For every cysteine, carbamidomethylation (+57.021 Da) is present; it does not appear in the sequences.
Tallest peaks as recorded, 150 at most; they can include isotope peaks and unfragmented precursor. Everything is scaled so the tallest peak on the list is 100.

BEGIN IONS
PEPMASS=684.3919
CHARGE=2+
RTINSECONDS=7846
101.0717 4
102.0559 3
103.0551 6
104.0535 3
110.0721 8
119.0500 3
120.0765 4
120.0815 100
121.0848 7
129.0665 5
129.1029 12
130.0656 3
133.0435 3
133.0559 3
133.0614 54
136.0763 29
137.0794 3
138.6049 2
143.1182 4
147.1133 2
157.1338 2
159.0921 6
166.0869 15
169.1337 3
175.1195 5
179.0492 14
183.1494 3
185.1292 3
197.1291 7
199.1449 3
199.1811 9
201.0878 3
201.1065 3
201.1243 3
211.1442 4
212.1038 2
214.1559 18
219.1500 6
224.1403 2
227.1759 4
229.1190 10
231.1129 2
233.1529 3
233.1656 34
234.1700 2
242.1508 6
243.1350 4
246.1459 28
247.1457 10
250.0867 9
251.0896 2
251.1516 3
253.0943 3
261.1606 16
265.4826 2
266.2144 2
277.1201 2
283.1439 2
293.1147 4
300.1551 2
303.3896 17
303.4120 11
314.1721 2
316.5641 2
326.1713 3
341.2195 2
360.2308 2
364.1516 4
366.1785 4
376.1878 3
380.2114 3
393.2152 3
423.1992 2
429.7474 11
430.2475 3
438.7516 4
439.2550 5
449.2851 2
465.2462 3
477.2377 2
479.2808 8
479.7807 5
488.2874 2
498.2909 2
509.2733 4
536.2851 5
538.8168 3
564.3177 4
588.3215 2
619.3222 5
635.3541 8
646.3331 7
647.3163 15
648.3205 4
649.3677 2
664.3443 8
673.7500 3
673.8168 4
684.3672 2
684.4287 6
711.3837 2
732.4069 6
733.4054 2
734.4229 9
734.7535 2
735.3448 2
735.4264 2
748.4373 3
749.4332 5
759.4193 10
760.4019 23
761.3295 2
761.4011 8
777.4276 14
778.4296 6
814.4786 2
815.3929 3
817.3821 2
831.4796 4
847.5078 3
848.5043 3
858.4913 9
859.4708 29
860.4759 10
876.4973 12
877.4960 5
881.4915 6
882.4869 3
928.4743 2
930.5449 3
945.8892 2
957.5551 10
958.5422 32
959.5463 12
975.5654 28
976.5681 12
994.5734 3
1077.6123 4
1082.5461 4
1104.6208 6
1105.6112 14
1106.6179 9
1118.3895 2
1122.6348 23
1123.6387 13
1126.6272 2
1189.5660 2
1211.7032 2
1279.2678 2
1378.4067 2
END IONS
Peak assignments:
133.0614 y(1)
246.1459 y(2)
393.2152 y(3)
1126.6272 y(10)
242.1508 b(2)
664.3443 b(6)
777.4276 b(7)
876.4973 b(8)
438.7516 b(8)^2
975.5654 b(9)
488.2874 b(9)^2
1122.6348 b(10)
229.1190 y(2)-17
376.1878 y(3)-17
224.1403 b(2)-18
509.2733 b(5)-18
646.3331 b(6)-18
647.3163 b(6)-17
759.4193 b(7)-18
760.4019 b(7)-17
380.2114 b(7)-18^2
858.4913 b(8)-18
859.4708 b(8)-17
429.7474 b(8)-18^2
957.5551 b(9)-18
958.5422 b(9)-17
479.2808 b(9)-18^2
1104.6208 b(10)-18
1105.6112 b(10)-17
101.0717 a(1)
214.1559 a(2)
749.4332 a(7)
848.5043 a(8)
199.1449 internal VV
219.1500 internal VF-28
233.1656 internal FI-28
247.1457 internal VF
251.1516 internal HI
253.0943 internal DH
261.1606 internal FI
360.2308 internal VFI
366.1785 internal IDH
423.1992 internal GIDH
449.2851 internal HIVV
465.2462 internal DHIV
110.0721 Imm-H
120.0815 Imm-F
121.0848 Imm-F iso1
234.1700 internal FI-28 iso1
430.2475 b(8)-18^2 iso1
479.7807 b(9)-18^2 iso1
648.3205 b(6)-17 iso1
761.4011 b(7)-17 iso1
778.4296 b(7) iso1
860.4759 b(8)-17 iso1
877.4960 b(8) iso1
959.5463 b(9)-17 iso1
976.5681 b(9) iso1
1106.6179 b(10)-17 iso1
1123.6387 b(10) iso1
Leading candidate: QIGIDHIVVFIN
How sure: confident, 99%
Close rivals: none close
Elemental formula: C64H102N16O17
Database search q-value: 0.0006
Termini: one end was not made by the enzyme
Order not fixed by the main ion series: Q1-I2, G3-H6

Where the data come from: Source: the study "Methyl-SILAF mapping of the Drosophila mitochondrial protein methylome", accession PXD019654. Sample species: Drosophila melanogaster. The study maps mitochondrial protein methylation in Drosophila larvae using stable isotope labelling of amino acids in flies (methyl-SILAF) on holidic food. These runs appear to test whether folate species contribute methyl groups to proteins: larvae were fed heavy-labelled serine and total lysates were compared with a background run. Protease for the digest: trypsin. Fragmentation used: HCD.